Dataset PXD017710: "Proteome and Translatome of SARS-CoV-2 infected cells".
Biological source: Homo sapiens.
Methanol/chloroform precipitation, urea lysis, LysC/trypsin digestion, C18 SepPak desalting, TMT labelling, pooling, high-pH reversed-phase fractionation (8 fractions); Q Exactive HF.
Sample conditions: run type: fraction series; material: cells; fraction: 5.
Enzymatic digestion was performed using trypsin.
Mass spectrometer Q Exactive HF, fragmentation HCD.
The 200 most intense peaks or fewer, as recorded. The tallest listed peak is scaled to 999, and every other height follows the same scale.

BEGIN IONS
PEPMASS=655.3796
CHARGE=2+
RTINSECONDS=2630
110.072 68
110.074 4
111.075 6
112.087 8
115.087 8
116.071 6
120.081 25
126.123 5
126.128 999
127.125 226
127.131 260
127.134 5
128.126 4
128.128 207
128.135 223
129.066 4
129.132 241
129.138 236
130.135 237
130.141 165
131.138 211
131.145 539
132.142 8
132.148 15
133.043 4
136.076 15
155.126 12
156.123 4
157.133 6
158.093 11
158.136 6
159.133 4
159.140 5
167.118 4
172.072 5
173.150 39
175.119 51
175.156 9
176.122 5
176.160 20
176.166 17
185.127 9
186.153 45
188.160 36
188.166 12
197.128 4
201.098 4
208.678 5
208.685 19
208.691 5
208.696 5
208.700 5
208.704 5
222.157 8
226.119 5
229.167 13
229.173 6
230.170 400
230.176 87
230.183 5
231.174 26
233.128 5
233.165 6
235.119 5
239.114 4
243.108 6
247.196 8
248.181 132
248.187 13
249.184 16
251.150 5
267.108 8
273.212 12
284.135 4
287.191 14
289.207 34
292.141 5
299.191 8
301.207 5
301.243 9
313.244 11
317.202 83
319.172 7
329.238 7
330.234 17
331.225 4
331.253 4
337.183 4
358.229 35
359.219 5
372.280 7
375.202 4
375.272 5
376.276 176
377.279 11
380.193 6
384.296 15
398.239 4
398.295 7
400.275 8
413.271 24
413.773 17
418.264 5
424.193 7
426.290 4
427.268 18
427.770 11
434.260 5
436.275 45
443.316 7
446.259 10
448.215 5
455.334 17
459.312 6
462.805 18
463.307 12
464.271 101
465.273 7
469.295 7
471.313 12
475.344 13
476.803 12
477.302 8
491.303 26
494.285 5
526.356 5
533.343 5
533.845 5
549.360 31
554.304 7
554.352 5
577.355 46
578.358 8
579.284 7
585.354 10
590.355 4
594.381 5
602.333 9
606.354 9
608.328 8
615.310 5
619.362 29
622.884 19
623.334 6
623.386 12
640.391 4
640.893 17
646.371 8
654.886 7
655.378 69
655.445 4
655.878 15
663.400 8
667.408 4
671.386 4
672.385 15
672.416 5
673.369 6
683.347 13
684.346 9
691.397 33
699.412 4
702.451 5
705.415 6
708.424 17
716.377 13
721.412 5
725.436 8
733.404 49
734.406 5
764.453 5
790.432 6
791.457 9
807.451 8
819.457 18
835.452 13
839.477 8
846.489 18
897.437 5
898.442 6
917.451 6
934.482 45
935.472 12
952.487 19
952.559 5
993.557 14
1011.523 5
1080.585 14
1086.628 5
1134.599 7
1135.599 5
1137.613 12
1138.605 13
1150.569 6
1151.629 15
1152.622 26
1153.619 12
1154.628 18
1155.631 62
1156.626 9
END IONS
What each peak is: 126.13 is reporter ion, 131.15 is reporter ion, 230.17 is cleaved tag, 127.13 is reporter ion, 129.13 is reporter ion, 130.14 is reporter ion, 129.14 is reporter ion, 127.13 is reporter ion, 128.14 is reporter ion, 131.14 is reporter ion, 128.13 is reporter ion, 376.28 is y_1, 130.14 is reporter ion, 464.27 is b_2, 317.20 is b_1, 655.38 is precursor(2+), 733.40 is y_4, 577.36 is b_3, 436.28 is a_2, 934.48 is b_6, 289.21 is a_1, 691.40 is b_4, 549.36 is a_3, 619.36 is y_3, 491.30 is y_2, 231.17 is cleaved tag isotope, 120.08 is immonium F, 819.46 is b_5, 846.49 is y_5, 132.15 is reporter ion isotope, 655.88 is precursor(2+) isotope, 993.56 is y_6, 716.38 is y_4-NH3, 377.28 is y_1 isotope, 446.26 is b_2-H2O, 791.46 is a_5, 602.33 is y_3-NH3, 578.36 is b_3 isotope, 663.40 is a_4, 132.14 is reporter ion isotope, 646.37 is precursor-H2O(2+), 465.27 is b_2 isotope, 917.45 is b_6-NH3, 127.13 is reporter ion, 126.12 is reporter ion, 734.41 is y_4 isotope, 128.13 is reporter ion, 375.20 is int FIN
Top candidate: [TMT6plex]-SFINQDK[TMT6plex] (99%)
Mods: a TMT 6/10/11-plex tag on the N-terminus and a TMT 6/10/11-plex tag on K7 | Chemical formula: C53[13C]8H98N12[15N]2O17 | Monoisotopic mass: 1308.7443 Da | Precursor error: +0.2 ppm | Cleavages seen: 6 of 6 | Protein match: Hsp90 co-chaperone Cdc37-like 1 (CDC37L1, Q7L3B6) | Protein's organism: Homo sapiens | Order not fixed by the main ion series: none